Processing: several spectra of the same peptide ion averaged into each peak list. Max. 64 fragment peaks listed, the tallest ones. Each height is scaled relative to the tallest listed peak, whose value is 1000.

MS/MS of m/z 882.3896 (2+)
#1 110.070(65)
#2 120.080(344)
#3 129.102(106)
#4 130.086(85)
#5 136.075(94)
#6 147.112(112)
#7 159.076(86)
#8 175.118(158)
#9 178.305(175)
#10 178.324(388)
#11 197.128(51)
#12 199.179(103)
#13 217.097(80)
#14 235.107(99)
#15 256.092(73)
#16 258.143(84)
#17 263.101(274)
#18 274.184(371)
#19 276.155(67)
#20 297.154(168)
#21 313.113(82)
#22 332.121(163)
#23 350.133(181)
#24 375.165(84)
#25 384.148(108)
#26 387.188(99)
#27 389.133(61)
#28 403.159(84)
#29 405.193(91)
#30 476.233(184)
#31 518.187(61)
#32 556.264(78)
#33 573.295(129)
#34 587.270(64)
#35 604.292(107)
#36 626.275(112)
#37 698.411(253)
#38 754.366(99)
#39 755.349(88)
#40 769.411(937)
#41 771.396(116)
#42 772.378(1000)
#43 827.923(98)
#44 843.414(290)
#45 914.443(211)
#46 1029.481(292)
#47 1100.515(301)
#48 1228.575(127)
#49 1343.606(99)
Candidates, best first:
* FDSADGAADAAPAQAEEK [near certain, 99%]
PTMs: none
Molecular formula: C73H110N20O31
Calculated mass: 1762.7646 Da
Explained intensity: 60%
Cleavages seen: 14 of 17
Protein match: Dihydrolipoyllysine-residue acetyltransferase component of pyruvate dehydrogenase complex (aceF, P06959)
Fragment matches: Imm-F = 120.080 | y(1)-H2O+ = 129.102 | y(1)-NH3+ = 130.086 | y(1)+ = 147.112 | internal-SA = 159.076 | a(2)+ = 235.107 | y(2)-H2O+ = 258.143 | b(2)+ = 263.101 | y(2)+ = 276.155 | internal-PAQ = 297.154 | b(3)-H2O+ = 332.121 | b(3)+ = 350.133 | y(3)-H2O+ = 387.188 | internal-DSAD = 389.133 | b(4)-H2O+ = 403.159 | y(3)+ = 405.193 | y(4)+ = 476.233 | b(5)-H2O+ = 518.187 | y(5)-NH3+ = 587.270 | y(5)+ = 604.292 | internal-PAQAEE = 626.275 | y(7)-H2O+ = 754.366 | y(7)-NH3+ = 755.349 | y(7)+ = 772.378 | y(8)+ = 843.414 | y(9)+ = 914.443 | y(10)+ = 1029.481 | y(11)+ = 1100.515 | y(13)+ = 1228.575 | y(14)+ = 1343.606

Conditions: Organism: Escherichia coli. Fragmentation technique: HCD.